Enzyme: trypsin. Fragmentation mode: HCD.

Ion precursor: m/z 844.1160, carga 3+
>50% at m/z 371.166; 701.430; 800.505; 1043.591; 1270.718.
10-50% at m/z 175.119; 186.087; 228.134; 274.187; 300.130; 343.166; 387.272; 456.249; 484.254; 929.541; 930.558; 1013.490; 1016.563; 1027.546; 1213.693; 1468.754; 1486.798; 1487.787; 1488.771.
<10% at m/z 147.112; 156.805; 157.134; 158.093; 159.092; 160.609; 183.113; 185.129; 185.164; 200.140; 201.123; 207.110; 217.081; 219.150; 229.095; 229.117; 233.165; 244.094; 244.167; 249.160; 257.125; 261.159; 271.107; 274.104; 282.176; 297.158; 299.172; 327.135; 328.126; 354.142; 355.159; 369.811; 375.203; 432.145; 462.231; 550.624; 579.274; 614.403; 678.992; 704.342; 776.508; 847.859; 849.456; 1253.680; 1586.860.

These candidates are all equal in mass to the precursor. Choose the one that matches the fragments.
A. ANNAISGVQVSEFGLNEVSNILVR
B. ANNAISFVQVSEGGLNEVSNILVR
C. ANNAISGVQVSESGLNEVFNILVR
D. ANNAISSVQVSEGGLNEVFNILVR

B.

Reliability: 99%
Ion assignments:
AI-28 internal: 157.134
a2: 158.093
y1: 175.119
IS-18 internal: 183.113
AI internal: 185.129
b2: 186.087
VQ-28 internal: 200.140
IS internal: 201.123
SE internal: 217.081
VQ internal: 228.134
NN internal: 229.095
EV internal: 229.117
NE internal: 244.094
SEG internal: 274.104
y2: 274.187
NAI internal: 299.172
b3: 300.130
b4-17: 354.142
b4: 371.166
FVQ internal: 375.203
y3: 387.272
LNEV internal: 456.249
b5: 484.254
y5: 614.403
y6: 701.430
y7: 800.505
y8: 929.541
y9: 1043.591
y11: 1213.693
y12-17: 1253.680
y12: 1270.718
y14-18: 1468.754
y14: 1486.798